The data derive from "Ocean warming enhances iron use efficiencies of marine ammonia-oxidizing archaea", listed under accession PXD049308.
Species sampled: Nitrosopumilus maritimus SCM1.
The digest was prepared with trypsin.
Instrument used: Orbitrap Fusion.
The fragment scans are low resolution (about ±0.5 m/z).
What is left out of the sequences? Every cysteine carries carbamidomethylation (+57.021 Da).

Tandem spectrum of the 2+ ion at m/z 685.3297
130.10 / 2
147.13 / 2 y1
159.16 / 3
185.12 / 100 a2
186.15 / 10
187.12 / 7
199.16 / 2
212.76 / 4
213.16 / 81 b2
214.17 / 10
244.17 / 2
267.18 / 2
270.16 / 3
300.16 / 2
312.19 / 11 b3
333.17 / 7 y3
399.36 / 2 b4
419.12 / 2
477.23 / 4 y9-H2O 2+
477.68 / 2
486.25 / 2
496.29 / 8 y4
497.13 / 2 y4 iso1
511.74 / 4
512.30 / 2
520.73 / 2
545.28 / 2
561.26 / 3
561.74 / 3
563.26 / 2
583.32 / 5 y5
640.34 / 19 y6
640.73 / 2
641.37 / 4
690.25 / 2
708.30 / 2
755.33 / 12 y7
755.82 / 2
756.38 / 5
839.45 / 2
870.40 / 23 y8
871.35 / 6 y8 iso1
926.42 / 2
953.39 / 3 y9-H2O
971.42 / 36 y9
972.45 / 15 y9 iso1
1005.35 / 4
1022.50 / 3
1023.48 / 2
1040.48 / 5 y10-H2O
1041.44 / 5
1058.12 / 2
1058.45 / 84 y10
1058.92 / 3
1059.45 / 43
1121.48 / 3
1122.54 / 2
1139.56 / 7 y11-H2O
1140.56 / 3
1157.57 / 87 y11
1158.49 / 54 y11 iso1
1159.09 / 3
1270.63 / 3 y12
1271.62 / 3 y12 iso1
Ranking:
1. VIVSTDDGSYGEK (confident)
Modifications: none | Chemical formula: C58H92N14O24 | Error: +2.9 ppm | Bonds covered: 11 of 12 | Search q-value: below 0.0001 | Taxon: Nitrosopumilus maritimus | Precursor neutral mass: 1368.645 Da